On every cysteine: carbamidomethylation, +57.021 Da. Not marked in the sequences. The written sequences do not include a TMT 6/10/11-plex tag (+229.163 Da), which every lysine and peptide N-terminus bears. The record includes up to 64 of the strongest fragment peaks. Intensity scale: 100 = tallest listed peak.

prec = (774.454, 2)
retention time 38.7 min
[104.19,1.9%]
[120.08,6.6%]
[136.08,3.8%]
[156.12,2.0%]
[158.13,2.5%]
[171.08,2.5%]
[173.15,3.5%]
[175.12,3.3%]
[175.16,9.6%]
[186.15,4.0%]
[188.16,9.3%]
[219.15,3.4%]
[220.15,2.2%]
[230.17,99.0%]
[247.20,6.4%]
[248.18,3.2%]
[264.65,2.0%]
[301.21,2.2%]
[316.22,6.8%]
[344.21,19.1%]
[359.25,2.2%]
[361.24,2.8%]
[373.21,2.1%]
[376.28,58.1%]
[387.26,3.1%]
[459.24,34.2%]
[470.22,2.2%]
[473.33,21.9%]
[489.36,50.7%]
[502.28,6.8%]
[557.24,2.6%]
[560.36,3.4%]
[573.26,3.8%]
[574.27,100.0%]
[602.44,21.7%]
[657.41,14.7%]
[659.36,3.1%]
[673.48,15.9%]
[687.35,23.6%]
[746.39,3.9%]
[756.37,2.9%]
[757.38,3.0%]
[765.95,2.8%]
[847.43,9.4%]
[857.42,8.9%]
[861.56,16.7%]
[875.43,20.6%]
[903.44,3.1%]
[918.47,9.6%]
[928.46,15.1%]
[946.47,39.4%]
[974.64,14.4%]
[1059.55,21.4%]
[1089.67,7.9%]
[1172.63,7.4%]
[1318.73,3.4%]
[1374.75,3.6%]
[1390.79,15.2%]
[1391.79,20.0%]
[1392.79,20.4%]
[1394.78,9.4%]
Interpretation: NDDLSTAILK
Confidence: 0.99
Chemical formula: C62[13C]8H120N14[15N]2O22
Backbone bonds with an ion: 8 of 9
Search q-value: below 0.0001
Protein match: Transitional endoplasmic reticulum ATPase (vcp, Q7ZU99)
Fragment assignments: 230.17 tag ion; 316.22 a1; 344.21 b1; 359.25 y1-NH3; 373.21 internal LSTA; 376.28 y1; 459.24 b2; 489.36 y2; 557.24 b3-NH3; 574.27 b3; 602.44 y3; 659.36 a4; 673.48 y4; 687.35 b4; 756.37 b5-H2O; 765.95 precursor-NH3^2+; 847.43 a6; 857.42 b6-H2O; 861.56 y6; 875.43 b6; 918.47 a7; 928.46 b7-H2O; 946.47 b7; 974.64 y7; 1059.55 b8; 1089.67 y8; 1172.63 b9

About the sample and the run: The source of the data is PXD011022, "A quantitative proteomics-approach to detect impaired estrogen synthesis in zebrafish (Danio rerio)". The biological material was derived from Danio rerio. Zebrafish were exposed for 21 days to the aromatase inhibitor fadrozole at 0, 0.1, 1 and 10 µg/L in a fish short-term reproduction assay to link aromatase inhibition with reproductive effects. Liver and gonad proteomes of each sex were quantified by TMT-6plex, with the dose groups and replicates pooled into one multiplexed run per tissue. Proteins were digested with trypsin. Instrument = Q Exactive.